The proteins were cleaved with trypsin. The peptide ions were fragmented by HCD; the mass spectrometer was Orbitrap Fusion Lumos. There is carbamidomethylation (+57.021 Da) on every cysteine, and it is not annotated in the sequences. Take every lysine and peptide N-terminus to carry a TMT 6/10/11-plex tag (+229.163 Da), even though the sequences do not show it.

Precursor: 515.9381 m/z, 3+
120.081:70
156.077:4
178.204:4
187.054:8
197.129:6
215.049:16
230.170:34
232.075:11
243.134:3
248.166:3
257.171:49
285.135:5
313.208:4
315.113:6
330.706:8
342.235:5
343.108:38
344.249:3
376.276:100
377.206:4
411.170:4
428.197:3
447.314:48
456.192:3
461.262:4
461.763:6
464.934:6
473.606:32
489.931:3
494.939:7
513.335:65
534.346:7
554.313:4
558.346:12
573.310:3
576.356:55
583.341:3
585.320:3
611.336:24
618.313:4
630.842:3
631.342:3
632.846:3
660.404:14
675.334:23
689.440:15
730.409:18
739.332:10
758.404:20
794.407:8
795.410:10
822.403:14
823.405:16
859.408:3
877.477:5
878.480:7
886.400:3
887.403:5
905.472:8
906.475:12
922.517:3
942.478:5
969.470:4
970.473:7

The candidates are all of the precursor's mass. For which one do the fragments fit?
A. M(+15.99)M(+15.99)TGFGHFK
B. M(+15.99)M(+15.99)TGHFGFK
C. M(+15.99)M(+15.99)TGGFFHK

Candidate C: M(+15.99)M(+15.99)TGGFFHK.

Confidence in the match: firm
Explained peaks: y1 (376.276); y2 (513.335); y2++ (257.171); y3 (660.404); y3++ (330.706); y6++ (461.262); b1 (377.206); b5 (739.332); b6 (886.400); b4-CH4SO (618.313); b5-CH4SO (675.334); b6-CH4SO (822.403); b7-CH4SO (969.470); F immonium (120.081); intact tag (230.170)